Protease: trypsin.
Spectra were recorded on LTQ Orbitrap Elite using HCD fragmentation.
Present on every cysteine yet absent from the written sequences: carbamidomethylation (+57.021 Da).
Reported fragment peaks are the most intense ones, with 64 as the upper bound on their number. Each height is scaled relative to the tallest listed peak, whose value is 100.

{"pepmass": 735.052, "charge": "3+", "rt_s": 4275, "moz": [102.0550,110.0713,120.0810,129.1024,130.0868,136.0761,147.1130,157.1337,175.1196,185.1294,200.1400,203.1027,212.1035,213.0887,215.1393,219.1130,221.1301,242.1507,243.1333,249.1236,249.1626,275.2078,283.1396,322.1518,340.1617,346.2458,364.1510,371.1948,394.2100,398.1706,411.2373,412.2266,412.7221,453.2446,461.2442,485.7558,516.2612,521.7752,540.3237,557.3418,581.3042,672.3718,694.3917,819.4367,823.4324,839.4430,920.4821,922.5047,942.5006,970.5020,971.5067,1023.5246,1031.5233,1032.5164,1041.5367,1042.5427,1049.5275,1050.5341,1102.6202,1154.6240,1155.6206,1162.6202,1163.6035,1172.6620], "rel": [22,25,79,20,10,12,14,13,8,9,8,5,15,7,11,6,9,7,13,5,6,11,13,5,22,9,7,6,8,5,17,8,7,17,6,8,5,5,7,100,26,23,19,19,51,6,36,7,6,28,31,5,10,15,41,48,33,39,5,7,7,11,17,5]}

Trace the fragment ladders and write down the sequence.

For the precursor at m/z 735.052 in charge state 3+, the neutral mass is 2202.134 Da.

y series from the C-terminal end, starting value H2O + H+ (19.018):
y1 147.1130: +128.0952 = K
y2 275.2078: +128.0948 = K
y3 346.2458: +71.0380 = A
y5 557.3418: +211.0960 = tentatively N + P, order unknown
y6 672.3718: +115.0300 = D
y7 819.4367: +147.0649 = F
y8 920.4821: +101.0454 = T
y9 1049.5275: +129.0454 = E
y10 1162.6202: +113.0927 = L/I
Remaining mass between the last y ion and MH+: 1040.52 = unidentified residues

b series (read from the N-terminus; start 1.007, a proton):
b2 203.1027: +202.0954 = tentatively A + M, or T + T, order unknown
b3 340.1617: +137.0590 = H
b4 453.2446: +113.0829 = L/I
b5 581.3042: +128.0596 = Q
b6 694.3917: +113.0875 = L/I
b7 823.4324: +129.0407 = E
b8 970.5020: +147.0696 = F
b9 1041.5367: +71.0347 = A
b10 1154.6240: +113.0873 = L/I

Putting the steps together: [gap 202.0954]HLQLEFALETFD[gap 211.0960]AKK. This is not a full sequence. Any L could be I.

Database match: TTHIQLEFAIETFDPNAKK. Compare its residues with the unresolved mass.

The gap of 202.0954 is TT, calculated 202.095.
The gap of 211.0960 is PN, calculated 211.096.
The whole peptide comes to 2202.132 Da, against 2202.134 measured.

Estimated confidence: 99%
Interpreted peaks: y1 +K = 147.1130, y2 +K = 275.2078, y3 +A = 346.2458, y5 +PN = 557.3418, y6 +D = 672.3718, y7 +F = 819.4367, y8 +T = 920.4821, y9 +E = 1049.5275, y10 +I = 1162.6202, b2 +TT = 203.1027, b3 +H = 340.1617, b4 +I = 453.2446, b5 +Q = 581.3042, b6 +L = 694.3917, b7 +E = 823.4324, b8 +F = 970.5020, b8^2 = 485.7558, b9 +A = 1041.5367, b10 +I = 1154.6240, y1-18 = 129.1024, y1-17 = 130.0868, y9-18 = 1031.5233, y9-18^2 = 516.2612, y18-18^2 = 1042.5427, b3-18 = 322.1518, b9-18 = 1023.5246, a8 = 942.5006, internal AI-28 = 157.1337, internal AI = 185.1294, internal AK = 200.1400, internal PN = 212.1035, internal DP = 213.0887, internal LE-28 = 215.1393, internal FA = 219.1130, internal TF-28 = 221.1301, internal IQ = 242.1507, internal LE = 243.1333, internal TF = 249.1236, internal PNA = 283.1396, internal TFD = 364.1510, internal QLE = 371.1948, internal DPNA = 398.1706, internal PNAK = 411.2373, imm E = 102.0550, imm H = 110.0713, imm F = 120.0810, b8 13C = 971.5067, y9 13C = 1050.5341, b10 13C = 1155.6206